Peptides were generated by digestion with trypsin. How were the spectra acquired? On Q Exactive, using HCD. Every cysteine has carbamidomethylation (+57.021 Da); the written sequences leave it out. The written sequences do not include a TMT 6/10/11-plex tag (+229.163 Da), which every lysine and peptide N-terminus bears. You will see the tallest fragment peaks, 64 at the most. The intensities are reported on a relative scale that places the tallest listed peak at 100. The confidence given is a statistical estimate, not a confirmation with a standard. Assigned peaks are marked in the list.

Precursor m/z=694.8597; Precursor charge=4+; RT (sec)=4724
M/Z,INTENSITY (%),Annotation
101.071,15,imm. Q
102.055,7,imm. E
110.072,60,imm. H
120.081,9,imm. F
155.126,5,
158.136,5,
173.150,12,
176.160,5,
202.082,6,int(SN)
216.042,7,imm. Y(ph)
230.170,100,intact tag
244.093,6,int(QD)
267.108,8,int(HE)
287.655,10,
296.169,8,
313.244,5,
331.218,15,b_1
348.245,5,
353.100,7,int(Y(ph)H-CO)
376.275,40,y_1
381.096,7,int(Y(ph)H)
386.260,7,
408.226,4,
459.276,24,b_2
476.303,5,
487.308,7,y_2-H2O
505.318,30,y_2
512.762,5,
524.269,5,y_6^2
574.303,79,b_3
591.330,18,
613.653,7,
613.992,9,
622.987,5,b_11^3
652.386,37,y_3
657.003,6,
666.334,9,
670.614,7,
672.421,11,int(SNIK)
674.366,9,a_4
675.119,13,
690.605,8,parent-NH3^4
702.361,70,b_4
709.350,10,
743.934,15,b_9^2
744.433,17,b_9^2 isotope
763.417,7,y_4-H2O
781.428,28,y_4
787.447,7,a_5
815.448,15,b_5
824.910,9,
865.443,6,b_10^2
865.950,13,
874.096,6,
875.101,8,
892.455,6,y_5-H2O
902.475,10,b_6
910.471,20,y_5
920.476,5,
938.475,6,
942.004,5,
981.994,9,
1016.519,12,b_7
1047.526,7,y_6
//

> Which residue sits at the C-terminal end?
Lysine (K)

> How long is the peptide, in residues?
The peptide is 16 residues long.

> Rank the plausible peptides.
TQDQISNIKY(ph)HEEFEK - 0.99

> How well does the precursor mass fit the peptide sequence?
Using the theoretical m/z of 694.8595, one obtains an error of +0.3 ppm.